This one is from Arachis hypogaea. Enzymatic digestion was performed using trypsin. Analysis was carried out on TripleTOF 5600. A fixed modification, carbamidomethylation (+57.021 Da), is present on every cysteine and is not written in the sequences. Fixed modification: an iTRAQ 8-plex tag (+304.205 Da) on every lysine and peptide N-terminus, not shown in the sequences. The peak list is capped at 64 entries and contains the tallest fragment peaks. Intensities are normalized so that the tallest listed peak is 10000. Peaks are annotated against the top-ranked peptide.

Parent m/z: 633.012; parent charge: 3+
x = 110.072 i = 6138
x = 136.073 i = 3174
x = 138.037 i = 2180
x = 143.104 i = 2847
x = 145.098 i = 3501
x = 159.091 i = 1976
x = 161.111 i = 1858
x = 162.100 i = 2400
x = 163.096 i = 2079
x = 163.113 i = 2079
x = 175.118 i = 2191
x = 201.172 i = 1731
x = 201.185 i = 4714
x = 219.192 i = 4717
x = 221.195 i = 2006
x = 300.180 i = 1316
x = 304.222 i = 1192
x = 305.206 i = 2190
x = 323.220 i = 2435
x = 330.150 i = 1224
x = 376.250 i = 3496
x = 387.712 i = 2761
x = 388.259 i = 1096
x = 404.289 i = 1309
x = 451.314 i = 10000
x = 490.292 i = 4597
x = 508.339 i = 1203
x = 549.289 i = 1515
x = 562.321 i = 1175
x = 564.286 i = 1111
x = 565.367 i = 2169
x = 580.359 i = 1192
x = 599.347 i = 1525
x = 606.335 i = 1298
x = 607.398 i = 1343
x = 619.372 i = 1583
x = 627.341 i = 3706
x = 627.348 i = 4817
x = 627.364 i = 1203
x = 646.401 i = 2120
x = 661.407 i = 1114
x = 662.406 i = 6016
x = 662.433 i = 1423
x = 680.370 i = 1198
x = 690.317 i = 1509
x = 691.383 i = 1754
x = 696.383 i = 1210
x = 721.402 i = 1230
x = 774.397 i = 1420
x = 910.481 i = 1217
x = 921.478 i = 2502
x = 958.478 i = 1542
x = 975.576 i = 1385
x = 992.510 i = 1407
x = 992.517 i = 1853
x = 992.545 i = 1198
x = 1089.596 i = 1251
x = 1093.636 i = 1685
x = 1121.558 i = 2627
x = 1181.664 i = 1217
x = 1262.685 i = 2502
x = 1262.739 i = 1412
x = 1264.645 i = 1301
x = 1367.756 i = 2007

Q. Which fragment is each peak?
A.
y1	451.31
y7++	562.32
b1	376.25
b2	490.29
b3	627.35
b4++	387.71
b5	921.48
b6	992.52
b7	1121.56
a3	599.35
precursor-NH3+++	627.34
immonium H	110.07

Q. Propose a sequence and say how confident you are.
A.
1. ANHFFAELPDK: secure, 99%

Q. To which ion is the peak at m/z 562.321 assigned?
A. m/z 562.321 represents y7++, namely the last 7 residues (FAELPDK), charge 2+.